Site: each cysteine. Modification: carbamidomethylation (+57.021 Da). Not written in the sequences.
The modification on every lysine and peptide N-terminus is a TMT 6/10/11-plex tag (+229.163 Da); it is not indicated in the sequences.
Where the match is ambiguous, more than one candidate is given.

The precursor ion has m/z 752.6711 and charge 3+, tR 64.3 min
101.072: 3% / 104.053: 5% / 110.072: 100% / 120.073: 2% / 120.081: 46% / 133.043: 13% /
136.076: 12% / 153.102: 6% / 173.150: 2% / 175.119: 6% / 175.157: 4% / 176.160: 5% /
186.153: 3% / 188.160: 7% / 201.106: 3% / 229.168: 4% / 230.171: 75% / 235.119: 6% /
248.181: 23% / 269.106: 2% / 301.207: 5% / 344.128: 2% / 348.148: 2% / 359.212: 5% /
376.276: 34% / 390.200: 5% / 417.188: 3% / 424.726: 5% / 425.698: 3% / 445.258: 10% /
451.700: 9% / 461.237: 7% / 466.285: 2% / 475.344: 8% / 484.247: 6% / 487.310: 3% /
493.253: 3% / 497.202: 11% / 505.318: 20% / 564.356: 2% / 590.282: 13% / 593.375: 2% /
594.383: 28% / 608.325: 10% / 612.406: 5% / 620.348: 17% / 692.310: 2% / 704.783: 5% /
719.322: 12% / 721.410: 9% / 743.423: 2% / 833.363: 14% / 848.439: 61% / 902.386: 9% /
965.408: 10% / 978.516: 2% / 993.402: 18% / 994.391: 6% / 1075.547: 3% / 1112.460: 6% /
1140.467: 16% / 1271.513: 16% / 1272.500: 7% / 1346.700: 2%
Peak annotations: y1 +K = 376.28, y2 +E = 505.32, y3 +D = 620.35, y5 +PM = 848.44, y5 2+ = 424.73, y6 2+ +H = 493.25, b1 +C = 390.20, b2 +A = 461.24, b3 +E = 590.28, b4 +E = 719.32, b5 +N = 833.36, b6 +C = 993.40, b7 +F = 1140.47, b8 +M = 1271.51, b9 2+ +H = 704.78, y2-H2O = 487.31, y6-H2O 2+ = 484.25, a6 = 965.41, internal-HP = 235.12, internal-MH = 269.11, internal-PMD = 344.13, internal-MHPM = 497.20, imm M = 104.05, imm H = 110.07, imm F = 120.08, imm C(cam) = 133.04, whole tag = 230.17
Suggested sequence: CAEENCFMHPMDEK (99%)
PTMs: only the fixed ones | Elemental formula: C88[13C]8H148N22[15N]2O30S4 | Calculated monoisotopic mass: 2254.9885 Da | Backbone bonds with an ion: 12 of 13 | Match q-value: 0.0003 | Protein match: Complement C3 (C3, A0ABI8ASK7) | Residues: 1591-1604 | Organism: Felis catus

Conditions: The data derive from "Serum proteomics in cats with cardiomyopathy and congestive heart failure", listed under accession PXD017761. The sample analysed here came from Felis catus. Digestion protease: trypsin. Acquisition was done on Q Exactive.